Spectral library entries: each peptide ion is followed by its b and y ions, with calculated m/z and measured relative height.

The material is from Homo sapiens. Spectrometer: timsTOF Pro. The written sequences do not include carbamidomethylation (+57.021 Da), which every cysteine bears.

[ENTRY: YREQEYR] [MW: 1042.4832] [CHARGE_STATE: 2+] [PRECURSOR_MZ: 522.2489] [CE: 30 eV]
'338.182': 100.00 (y2)
'449.214': 45.31 (b3)
'467.225': 64.06 (y3)
'577.273': 24.22 (b4)
'595.283': 9.38 (y4)
'706.315': 20.31 (b5)
'724.326': 53.91 (y5)
'869.379': 37.50 (b6)
'880.427': 16.41 (y6)
END

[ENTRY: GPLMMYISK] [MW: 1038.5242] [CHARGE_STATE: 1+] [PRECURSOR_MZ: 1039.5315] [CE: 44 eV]
'234.145': 77.78 (y2)
'347.229': 51.12 (y3)
'399.206': 55.57 (b4)
'510.292': 100.00 (y4)
'530.247': 71.09 (b5)
'641.333': 64.45 (y5)
'693.310': 23.33 (b6)
'806.394': 11.11 (b7)
'885.457': 52.25 (y7)
'893.426': 35.55 (b8)
END

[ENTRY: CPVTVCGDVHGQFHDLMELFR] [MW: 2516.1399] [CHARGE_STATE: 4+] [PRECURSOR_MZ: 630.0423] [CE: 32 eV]
'322.187': 62.35 (y2)
'357.159': 75.24 (b3)
'404.723': 41.58 (y6++)
'435.271': 61.38 (y3)
'458.207': 51.46 (b4)
'462.236': 54.44 (y7++)
'530.766': 57.42 (y8++)
'557.275': 9.90 (b5)
'563.244': 11.88 (b10++)
'564.314': 34.64 (y4)
'604.300': 36.65 (y9++)
'695.354': 70.31 (y5)
'696.840': 41.58 (y11++)
'717.306': 11.88 (b6)
'729.319': 42.58 (b13++)
'765.370': 100.00 (y12++)
'774.327': 25.73 (b7)
'808.439': 22.78 (y6)
'814.904': 20.79 (y13++)
'889.354': 9.90 (b8)
'900.928': 26.73 (y15++)
'923.466': 22.78 (y7)
'980.943': 34.64 (y16++)
'1030.477': 53.47 (y17++)
'1060.524': 41.58 (y8)
'1081.001': 77.25 (y18++)
'1335.651': 20.79 (y10)
END

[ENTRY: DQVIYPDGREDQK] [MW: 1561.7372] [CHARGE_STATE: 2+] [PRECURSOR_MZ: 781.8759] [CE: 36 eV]
'244.093': 60.01 (b2)
'275.171': 45.46 (y2)
'343.161': 100.00 (b3)
'390.198': 13.33 (y3)
'456.245': 60.01 (b4)
'519.241': 29.69 (y4)
'619.309': 51.51 (b5)
'716.361': 7.28 (b6)
'732.363': 23.03 (y6)
'847.390': 21.22 (y7)
'944.443': 35.77 (y8)
'1107.506': 33.33 (y9)
'1220.591': 23.63 (y10)
'1288.580': 16.97 (b11)
END

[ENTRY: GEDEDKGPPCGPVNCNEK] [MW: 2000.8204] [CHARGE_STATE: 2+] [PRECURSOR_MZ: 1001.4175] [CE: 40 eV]
'276.155': 100.00 (y2)
'302.098': 47.88 (b3)
'546.168': 65.97 (b5)
'550.229': 45.75 (y4)
'664.272': 32.98 (y5)
'674.263': 59.57 (b6)
'731.284': 25.54 (b7)
'828.337': 54.25 (b8)
'860.393': 31.91 (y7)
'917.415': 10.64 (y8)
'1085.420': 11.70 (b10)
'1142.442': 27.66 (b11)
'1174.498': 13.83 (y10)
'1271.551': 28.74 (y11)
'1328.572': 46.80 (y12)
'1338.563': 41.48 (b13)
END

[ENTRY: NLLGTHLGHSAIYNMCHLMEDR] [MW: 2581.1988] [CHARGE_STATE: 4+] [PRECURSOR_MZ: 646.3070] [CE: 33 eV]
'228.134': 28.42 (b2)
'290.146': 39.48 (y2)
'332.160': 15.26 (y5++)
'341.218': 33.69 (b3)
'400.690': 38.43 (y6++)
'419.188': 11.58 (y3)
'472.259': 50.54 (b9++)
'480.705': 38.94 (y7++)
'499.287': 39.48 (b5)
'546.225': 20.00 (y8++)
'550.229': 100.00 (y4)
'551.294': 31.57 (b11++)
'603.247': 26.32 (y9++)
'607.836': 22.63 (b12++)
'636.346': 5.79 (b6)
'663.313': 37.38 (y5)
'684.778': 17.90 (y10++)
'689.367': 6.32 (b13++)
'741.320': 14.73 (y11++)
'746.389': 32.64 (b14++)
'800.372': 36.30 (y6)
'811.909': 17.37 (b15++)
'820.355': 18.95 (y13++)
'917.395': 41.06 (y15++)
'960.403': 62.11 (y7)
'973.937': 20.00 (y16++)
'1091.443': 6.32 (y8)
'1101.580': 5.79 (b11)
'1205.486': 5.26 (y9)
'1368.549': 7.37 (y10)
'1481.633': 18.42 (y11)
END

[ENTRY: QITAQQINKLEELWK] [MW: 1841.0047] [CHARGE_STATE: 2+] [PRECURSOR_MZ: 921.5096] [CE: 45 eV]
'242.150': 29.08 (b2)
'333.192': 100.00 (y2)
'343.198': 77.93 (b3)
'414.235': 25.59 (b4)
'446.276': 73.24 (y3)
'542.293': 46.51 (b5)
'575.319': 12.79 (y4)
'670.352': 11.63 (b6)
'704.361': 89.55 (y5)
'783.436': 76.76 (b7)
'817.445': 41.87 (y6)
'945.540': 44.19 (y7)
'1025.574': 25.59 (b9)
'1059.583': 52.34 (y8)
'1138.658': 11.63 (b10)
'1172.667': 61.62 (y9)
'1428.785': 12.79 (y11)
'1499.822': 26.73 (y12)
END

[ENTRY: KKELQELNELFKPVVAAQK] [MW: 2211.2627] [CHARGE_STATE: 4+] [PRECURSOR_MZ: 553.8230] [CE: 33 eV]
'346.208': 88.43 (y3)
'386.240': 66.31 (b3)
'417.246': 10.53 (y4)
'492.280': 46.31 (b8++)
'499.324': 64.21 (b4)
'516.314': 41.06 (y5)
'556.801': 31.57 (b9++)
'627.382': 42.11 (b5)
'672.388': 100.00 (y12++)
'712.435': 79.98 (y7)
'756.425': 25.27 (b6)
'840.530': 21.06 (y8)
'869.509': 10.53 (b7)
'987.599': 38.94 (y9)
END

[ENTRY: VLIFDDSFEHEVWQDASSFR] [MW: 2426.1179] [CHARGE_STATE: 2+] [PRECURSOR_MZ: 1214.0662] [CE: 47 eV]
'326.244': 100.00 (b3)
'409.219': 26.32 (y3)
'496.251': 10.53 (y4)
'567.289': 60.01 (y5)
'588.339': 71.58 (b5)
'682.315': 11.58 (y6)
'703.366': 47.36 (b6)
'810.374': 87.35 (y7)
'937.467': 30.52 (b8)
'996.453': 12.63 (y8)
'1066.509': 23.16 (b9)
'1203.568': 22.11 (b10)
'1361.623': 21.06 (y11)
END

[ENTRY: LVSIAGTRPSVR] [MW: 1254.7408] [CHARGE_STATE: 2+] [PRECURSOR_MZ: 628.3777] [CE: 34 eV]
'213.160': 100.00 (b2)
'300.192': 73.24 (b3)
'458.272': 58.15 (y4)
'484.313': 50.00 (b5)
'715.421': 58.15 (y6)
'772.442': 48.83 (y7)
'798.483': 31.40 (b8)
'843.480': 93.02 (y8)
'982.568': 11.63 (b10)
'1043.596': 15.11 (y10)
'1081.636': 37.21 (b11)
END

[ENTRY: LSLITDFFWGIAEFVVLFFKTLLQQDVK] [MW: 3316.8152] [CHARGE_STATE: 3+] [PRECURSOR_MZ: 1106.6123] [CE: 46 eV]
'314.207': 100.00 (b3)
'427.292': 61.62 (b4)
'528.339': 97.66 (b5)
'617.325': 74.41 (y5)
'643.366': 13.95 (b6)
'730.409': 27.91 (y6)
'790.435': 11.63 (b7)
'913.035': 37.21 (y15++)
'937.503': 54.64 (b8)
'1013.075': 40.70 (y17++)
'1098.127': 97.66 (y19++)
'1191.167': 44.19 (y20++)
'1446.273': 87.21 (y24++)
END